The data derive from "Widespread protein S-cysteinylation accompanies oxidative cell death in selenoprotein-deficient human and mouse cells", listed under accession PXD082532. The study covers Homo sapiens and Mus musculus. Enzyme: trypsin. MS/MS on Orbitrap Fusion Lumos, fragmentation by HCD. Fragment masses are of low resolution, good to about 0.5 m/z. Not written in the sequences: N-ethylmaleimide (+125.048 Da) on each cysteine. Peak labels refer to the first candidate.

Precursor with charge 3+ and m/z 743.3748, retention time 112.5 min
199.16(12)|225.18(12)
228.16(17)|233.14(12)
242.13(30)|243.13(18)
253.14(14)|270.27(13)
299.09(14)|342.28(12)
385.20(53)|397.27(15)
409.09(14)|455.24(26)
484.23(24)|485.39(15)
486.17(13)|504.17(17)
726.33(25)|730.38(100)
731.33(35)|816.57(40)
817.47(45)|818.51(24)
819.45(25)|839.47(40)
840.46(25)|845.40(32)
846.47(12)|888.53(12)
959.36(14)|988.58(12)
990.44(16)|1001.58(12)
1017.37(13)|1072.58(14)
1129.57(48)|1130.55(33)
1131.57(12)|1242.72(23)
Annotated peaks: 242.13 (a2), 253.14 (b2-NH3), 270.27 (b2), 385.20 (b3), 484.23 (b4), 504.17 (y4), 726.33 (b7), 730.38 (y6), 731.33 (y6 M+1), 839.47 (b8), 840.46 (b8 M+1), 845.40 (y7), 846.47 (y7 M+1), 1072.58 (y9), 1129.57 (y10), 1130.55 (y10 M+1), 1242.72 (y11)
ID: (ac)-NLDVGANIFIGNLDPEIDEK (prob. 85%)
Calculated monoisotopic mass: 2227.1008 Da | Explained intensity: 57% | Bond coverage: 11 of 19 | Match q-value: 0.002 | Residues the ladder does not order: N1-L2, G5-N7, N12-L13, P15-E16, I17-K20